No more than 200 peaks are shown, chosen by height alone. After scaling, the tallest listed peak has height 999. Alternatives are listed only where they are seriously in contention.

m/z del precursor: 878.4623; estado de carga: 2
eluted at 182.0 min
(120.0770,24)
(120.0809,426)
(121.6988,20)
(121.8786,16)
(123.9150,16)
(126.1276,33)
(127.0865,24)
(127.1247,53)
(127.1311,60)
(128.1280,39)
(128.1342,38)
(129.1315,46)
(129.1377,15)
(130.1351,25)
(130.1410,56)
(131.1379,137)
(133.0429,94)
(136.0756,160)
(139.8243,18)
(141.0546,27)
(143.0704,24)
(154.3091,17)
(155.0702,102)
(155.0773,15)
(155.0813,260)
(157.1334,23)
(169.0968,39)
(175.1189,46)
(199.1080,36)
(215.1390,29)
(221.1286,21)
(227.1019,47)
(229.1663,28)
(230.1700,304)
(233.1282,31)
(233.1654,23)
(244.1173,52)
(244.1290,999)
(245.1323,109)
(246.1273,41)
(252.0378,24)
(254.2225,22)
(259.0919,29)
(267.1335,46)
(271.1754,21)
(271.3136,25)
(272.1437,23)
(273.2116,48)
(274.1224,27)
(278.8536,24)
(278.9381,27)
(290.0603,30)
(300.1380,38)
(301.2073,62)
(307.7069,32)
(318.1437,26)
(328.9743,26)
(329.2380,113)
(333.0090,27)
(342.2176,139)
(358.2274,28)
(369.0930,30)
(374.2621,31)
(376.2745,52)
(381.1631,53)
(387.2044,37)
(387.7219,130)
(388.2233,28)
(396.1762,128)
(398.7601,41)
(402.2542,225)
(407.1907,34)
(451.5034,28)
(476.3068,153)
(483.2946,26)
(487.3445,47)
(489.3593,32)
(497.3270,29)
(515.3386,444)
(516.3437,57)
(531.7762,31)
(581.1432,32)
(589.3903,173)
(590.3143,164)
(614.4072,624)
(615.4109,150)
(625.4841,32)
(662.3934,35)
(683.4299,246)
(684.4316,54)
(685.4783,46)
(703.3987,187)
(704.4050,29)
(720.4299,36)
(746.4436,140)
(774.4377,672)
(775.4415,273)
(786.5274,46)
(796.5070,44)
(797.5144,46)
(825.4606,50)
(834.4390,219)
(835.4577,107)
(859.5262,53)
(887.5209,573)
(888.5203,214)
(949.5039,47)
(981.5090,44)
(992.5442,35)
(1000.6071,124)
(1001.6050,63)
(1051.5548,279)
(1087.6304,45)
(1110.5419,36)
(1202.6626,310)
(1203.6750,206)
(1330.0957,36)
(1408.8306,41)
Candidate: [+229.1629]-ATLVC[+57.0215]LISDFYPGA, probability 0.99
Mods: a TMT 6/10/11-plex tag on the N-terminus and carbamidomethylation on C5
Intensity explained: 65%
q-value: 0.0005
Termini: one end was not made by the enzyme
Residues whose order the peaks leave open: P12-A14
Peak labels: 120.0809 is imm F, 126.1276 is reporter, 127.0865 is int(PG-CO), 127.1247 is reporter, 127.1311 is reporter, 128.1280 is reporter, 128.1342 is reporter, 129.1315 is reporter, 129.1377 is reporter, 130.1351 is reporter, 130.1410 is reporter, 131.1379 is reporter, 133.0429 is imm C(cam), 136.0756 is imm Y, 155.0813 is int(PG), 215.1390 is int(TL), 230.1700 is tag ion, 244.1290 is y3, 245.1323 is y3 isotope, 246.1273 is int(C[+57.0215]L-CO), 273.2116 is a1, 274.1224 is int(C[+57.0215]L), 301.2073 is b1, 318.1437 is int(YPG), 374.2621 is a2, 387.2044 is int(C[+57.0215]LI), 402.2542 is b2, 407.1907 is y4, 487.3445 is a3, 497.3270 is b3-H2O, 515.3386 is b3, 516.3437 is b3 isotope, 614.4072 is b4, 615.4109 is b4 isotope, 746.4436 is a5, 774.4377 is b5, 775.4415 is b5 isotope, 859.5262 is a6, 887.5209 is b6, 888.5203 is b6 isotope, 1000.6071 is b7, 1001.6050 is b7 isotope, 1087.6304 is b8, 1202.6626 is b9, 1203.6750 is b9 isotope

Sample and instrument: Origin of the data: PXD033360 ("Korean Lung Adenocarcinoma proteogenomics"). The analysed material came from Homo sapiens. Sample details: material: lung tissue; clinical group: never-smoker lung adenocarcinoma without EGFR or ALK alteration; extract: tryptic peptides, high-pH reversed-phase fraction, global proteome; fraction: 22. Proteins were cut into peptides with trypsin. Recorded with HCD fragmentation (instrument: Q Exactive).